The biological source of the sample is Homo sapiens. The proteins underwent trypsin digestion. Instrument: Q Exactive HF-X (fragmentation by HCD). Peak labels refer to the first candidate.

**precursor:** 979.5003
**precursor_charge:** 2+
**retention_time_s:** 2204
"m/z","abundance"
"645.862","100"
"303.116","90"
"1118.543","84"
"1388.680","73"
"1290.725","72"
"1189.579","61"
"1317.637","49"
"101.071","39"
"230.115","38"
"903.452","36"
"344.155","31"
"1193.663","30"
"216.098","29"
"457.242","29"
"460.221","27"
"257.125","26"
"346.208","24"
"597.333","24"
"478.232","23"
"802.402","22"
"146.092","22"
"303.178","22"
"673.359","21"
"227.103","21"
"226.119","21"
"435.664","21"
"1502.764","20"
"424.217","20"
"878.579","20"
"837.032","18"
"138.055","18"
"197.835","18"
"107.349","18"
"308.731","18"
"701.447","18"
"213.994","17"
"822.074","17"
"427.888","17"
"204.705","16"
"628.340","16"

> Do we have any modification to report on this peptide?
Negative.

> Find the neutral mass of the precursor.
Take the m/z, subtract 1.00728, multiply what remains by 2, and you get 1956.986 Da.

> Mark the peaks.
imm(Q): 101.071
y2: 303.178
int(SQQ): 344.155
b4: 457.242
y5: 673.359
y6: 802.402
y7: 903.452
y9: 1118.543
y10: 1189.579
y11: 1317.637
y12: 1388.680

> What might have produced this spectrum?
LSQQLAQASQTEQELQR (secure)

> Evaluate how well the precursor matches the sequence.
The error is -0.2 ppm relative to the theoretical m/z of 979.5005.

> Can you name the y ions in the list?
y2, y5, y6, y7, y9, y10, y11 and y12.

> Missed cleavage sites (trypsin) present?
No.